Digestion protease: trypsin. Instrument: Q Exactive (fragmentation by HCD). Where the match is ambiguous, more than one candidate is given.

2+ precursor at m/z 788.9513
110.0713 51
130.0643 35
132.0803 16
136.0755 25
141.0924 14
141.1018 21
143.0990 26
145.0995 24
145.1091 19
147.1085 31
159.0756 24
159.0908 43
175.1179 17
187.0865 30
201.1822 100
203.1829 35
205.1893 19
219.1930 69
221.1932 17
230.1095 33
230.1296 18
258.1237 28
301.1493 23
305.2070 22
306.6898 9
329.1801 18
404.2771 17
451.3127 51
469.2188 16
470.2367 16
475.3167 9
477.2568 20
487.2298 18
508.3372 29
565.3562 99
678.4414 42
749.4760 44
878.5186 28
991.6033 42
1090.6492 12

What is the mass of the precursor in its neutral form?
Mass (neutral) 1575.888 Da, computed as (m/z − 1.00728) × 2.

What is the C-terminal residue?
Lysine (K).

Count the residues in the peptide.
13 residues in total.

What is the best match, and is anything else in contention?
AWTGAVLEAIGGK(itraq8), firm

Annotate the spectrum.
451.3127,y1+
508.3372,y2+
565.3562,y3+
678.4414,y4+
749.4760,y5+
878.5186,y6+
991.6033,y7+
258.1237,b2+
487.2298,b5+
469.2188,b5-H2O+
230.1296,a2+
329.1801,int(TGAV)
159.0908,imm(W)

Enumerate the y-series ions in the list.
y1, y2, y3, y4, y5, y6 and y7.